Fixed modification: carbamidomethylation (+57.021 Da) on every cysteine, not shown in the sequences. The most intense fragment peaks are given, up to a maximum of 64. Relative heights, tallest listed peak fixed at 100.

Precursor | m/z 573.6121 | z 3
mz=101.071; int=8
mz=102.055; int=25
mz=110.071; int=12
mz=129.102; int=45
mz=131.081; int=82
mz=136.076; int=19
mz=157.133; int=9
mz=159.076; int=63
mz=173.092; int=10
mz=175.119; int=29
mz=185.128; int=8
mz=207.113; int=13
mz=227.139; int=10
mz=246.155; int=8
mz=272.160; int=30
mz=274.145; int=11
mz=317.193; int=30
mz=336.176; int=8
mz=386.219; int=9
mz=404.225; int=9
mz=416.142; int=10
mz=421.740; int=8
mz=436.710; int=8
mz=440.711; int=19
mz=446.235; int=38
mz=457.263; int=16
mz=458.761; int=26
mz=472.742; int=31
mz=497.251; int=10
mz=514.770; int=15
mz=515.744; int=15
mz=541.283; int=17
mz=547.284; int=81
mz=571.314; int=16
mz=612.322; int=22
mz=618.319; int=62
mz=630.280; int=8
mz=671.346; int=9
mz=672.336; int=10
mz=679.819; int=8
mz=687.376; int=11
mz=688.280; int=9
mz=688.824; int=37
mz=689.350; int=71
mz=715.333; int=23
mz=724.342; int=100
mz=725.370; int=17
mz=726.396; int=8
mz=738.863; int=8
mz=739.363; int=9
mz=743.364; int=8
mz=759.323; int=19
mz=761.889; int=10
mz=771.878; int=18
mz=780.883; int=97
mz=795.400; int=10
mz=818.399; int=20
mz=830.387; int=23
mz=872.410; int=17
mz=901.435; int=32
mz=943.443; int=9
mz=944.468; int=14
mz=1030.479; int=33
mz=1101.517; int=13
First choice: SALASRDEAEAATEAAR, high
Modifications: none
Formula: C68H115N23O29
Calculated monoisotopic mass: 1717.8231 Da
Mass error: -5.0 ppm
Peak assignments: 175.119 = y(1), 246.155 = y(2), 317.193 = y(3), 446.235 = y(4), 547.284 = y(5), 274.145 = y(5)++, 618.319 = y(6), 689.350 = y(7), 818.399 = y(8), 688.824 = y(13)++, 724.342 = y(14)++, 780.883 = y(15)++, 159.076 = b(2), 272.160 = b(3), 901.435 = b(9), 1030.479 = b(10), 515.744 = b(10)++, 1101.517 = b(11), 671.346 = y(7)-H2O, 672.336 = y(7)-NH3, 336.176 = y(7)-H2O++, 872.410 = y(9)-NH3, 436.710 = y(9)-NH3++, 679.819 = y(13)-H2O++, 715.333 = y(14)-H2O++, 771.878 = y(15)-H2O++, 131.081 = a(2), 157.133 = internal AL-CO, 173.092 = internal AT, 185.128 = internal AL, 102.055 = imm E

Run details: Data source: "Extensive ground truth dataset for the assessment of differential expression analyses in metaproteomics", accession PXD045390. Proteolytic enzyme: trypsin. MS instrument: Orbitrap Exploris 480 | fragmentation: HCD.